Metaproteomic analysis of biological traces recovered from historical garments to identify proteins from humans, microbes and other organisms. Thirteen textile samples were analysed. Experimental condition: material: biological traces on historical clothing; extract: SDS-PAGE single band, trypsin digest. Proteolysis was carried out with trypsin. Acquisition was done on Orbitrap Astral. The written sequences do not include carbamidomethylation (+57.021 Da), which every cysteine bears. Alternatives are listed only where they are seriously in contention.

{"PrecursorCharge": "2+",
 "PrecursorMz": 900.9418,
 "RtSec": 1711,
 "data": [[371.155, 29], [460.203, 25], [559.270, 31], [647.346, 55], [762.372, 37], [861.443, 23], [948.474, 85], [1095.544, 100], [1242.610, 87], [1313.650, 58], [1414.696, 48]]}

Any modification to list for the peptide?
None to report.

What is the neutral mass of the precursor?
Multiplying (m/z − 1.00728) by 2 gives a neutral mass of 1799.869 Da.

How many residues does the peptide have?
17 residues in total.

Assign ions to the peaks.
{"647.346": "y6", "762.372": "y7", "861.443": "y8", "948.474": "y9", "1095.544": "y10", "1242.610": "y11", "1313.650": "y12", "1414.696": "y13", "559.270": "b6"}

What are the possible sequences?
VADTTAFFSVDISQGSR - high

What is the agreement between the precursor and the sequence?
Computed m/z 900.9418, giving 0.0 ppm error.